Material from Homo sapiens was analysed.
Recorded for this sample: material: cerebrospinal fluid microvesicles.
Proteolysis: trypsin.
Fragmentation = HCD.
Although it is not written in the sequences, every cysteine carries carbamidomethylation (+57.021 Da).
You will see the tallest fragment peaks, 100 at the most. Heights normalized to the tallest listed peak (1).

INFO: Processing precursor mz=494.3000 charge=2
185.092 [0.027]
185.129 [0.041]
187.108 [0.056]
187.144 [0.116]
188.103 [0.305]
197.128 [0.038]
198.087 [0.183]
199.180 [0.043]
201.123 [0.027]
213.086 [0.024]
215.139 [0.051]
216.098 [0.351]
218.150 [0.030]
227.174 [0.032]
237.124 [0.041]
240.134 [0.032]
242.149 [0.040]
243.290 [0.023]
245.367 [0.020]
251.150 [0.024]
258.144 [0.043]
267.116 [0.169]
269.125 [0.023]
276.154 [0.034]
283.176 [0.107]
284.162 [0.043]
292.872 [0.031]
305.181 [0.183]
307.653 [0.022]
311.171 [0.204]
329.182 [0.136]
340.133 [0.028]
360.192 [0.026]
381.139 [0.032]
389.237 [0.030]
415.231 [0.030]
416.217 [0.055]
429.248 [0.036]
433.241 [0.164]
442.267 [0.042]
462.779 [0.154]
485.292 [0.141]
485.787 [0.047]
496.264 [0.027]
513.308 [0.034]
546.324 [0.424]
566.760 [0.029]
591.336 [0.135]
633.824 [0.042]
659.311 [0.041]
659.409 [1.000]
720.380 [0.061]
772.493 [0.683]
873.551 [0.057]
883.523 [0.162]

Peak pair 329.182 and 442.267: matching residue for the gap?
The separation is 113.085, consistent with leucine or isoleucine (L/I) at residue mass 113.084.

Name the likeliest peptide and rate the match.
NTILLQSAK
Probability correct: 90%
Could also be: n/a

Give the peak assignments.
187.144  internal TI-CO
188.103  a2
197.128  internal TI-H2O
198.087  b2-H2O
199.180  internal IL-CO
201.123  y2-NH3
215.139  internal TI
216.098  b2
218.150  y2
227.174  internal IL
242.149  internal LQ
305.181  y3
311.171  b3-H2O
329.182  b3
415.231  y4-H2O
416.217  y4-NH3
433.241  y4
442.267  b4
485.292  prec-H2O^2
485.787  prec-NH3^2
546.324  y5
659.409  y6
772.493  y7

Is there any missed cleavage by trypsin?
No, none.